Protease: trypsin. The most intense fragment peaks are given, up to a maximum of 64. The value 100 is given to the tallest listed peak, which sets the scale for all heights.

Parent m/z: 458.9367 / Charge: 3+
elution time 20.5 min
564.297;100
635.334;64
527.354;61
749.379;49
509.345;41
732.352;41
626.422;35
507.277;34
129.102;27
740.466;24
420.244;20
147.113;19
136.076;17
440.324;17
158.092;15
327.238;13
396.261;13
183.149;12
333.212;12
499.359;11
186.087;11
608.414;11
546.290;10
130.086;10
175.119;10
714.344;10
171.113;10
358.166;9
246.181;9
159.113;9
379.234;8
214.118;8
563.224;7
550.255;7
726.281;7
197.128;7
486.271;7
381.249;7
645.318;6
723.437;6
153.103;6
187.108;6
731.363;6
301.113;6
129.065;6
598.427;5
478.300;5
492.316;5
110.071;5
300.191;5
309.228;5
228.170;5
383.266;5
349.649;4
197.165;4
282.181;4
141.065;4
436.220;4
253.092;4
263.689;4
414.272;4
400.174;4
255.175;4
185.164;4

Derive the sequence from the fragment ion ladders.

The precursor sits at m/z 458.9367 with charge 3+, so the neutral mass is 1373.788 Da.

y ions in order from the C-terminus, measured from water plus a proton (19.018):
y1 147.113: +128.095 = K
y2 246.181: +99.068 = V
y3 333.212: +87.031 = S
y4 420.244: +87.032 = S
y5 507.277: +87.033 = S
y6 564.297: +57.020 = G
y7 635.334: +71.037 = A
y8 749.379: +114.045 = N
Gap between the last y ion and the whole peptide (MH+): 625.42 = a gap, left open

Beginning at a proton (1.007), read the b ions from the N-terminus:
b2 228.170: +227.163 = maybe K + V; order not shown
b3 327.238: +99.068 = V
b4 440.324: +113.086 = L/I
b5 527.354: +87.030 = S
b6 626.422: +99.068 = V
b7 740.466: +114.044 = N

Putting the steps together: [gap 227.163]VLSVNAGSSSVK. This is not a full sequence. L stands for leucine or isoleucine, which have the same mass.

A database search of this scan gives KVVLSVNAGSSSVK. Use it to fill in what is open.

- KV: calculated 227.163, observed 227.163
The peptide's calculated mass is 1373.788 Da.

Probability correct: 99%
Peak annotations:
564.30: y6+
635.33: y7+
527.35: b5+
749.38: y8+
509.35: b5-H2O+
732.35: y8-NH3+
626.42: b6+
507.28: y5+
129.10: y1-H2O+
740.47: b7+
420.24: y4+
147.11: y1+
440.32: b4+
158.09: int NA-CO
327.24: b3+
333.21: y3+
499.36: a5+
186.09: int NA
608.41: b6-H2O+
546.29: y6-H2O+
130.09: y1-NH3+
246.18: y2+
159.11: int SV-CO
214.12: int VN
723.44: b7-NH3+
187.11: int SV
731.36: y8-H2O+
129.07: int AG
598.43: a6+
300.19: int VLS
309.23: b3-H2O+
228.17: b2+
282.18: int VLS-H2O
255.18: b5-H2O++